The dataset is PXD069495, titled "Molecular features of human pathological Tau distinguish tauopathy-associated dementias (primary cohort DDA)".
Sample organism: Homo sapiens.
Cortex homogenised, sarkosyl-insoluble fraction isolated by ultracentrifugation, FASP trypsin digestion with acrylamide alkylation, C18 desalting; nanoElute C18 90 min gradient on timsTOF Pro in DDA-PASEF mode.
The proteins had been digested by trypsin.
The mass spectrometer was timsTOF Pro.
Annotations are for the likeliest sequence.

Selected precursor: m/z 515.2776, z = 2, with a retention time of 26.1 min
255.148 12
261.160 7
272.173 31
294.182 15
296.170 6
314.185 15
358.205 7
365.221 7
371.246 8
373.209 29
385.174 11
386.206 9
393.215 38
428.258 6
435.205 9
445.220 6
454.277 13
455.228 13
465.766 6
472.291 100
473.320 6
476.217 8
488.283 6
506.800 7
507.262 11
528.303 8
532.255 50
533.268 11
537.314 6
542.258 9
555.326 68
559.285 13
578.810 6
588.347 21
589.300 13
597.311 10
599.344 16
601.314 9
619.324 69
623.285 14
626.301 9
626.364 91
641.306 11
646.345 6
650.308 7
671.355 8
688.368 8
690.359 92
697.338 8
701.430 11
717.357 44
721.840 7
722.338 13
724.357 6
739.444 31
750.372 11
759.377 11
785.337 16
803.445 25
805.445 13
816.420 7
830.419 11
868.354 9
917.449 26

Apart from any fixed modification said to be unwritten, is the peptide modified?
Yes; oxidation on M5.

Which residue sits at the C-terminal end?
R, arginine.

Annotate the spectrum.
272.17 is y2 +PR; 371.25 is y3 +V; 472.29 is y4 +T; 619.32 is y5 +M[+15.9949]; 690.36 is y6 +A; 803.45 is y7 +I; 255.15 is y2-NH3; 454.28 is y4-H2O; 555.33 is y5-CH4SO; 601.31 is y5-H2O; 626.36 is y6-CH4SO; 739.44 is y7-CH4SO; 393.22 is b4-H2O; 641.31 is b6-H2O

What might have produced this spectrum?
EPIAM[+15.9949]TVPR
Match confidence: confident, 99%
Next best: n/a

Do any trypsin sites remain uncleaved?
Zero.

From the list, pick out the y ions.
y2, y3, y4, y5, y6 and y7.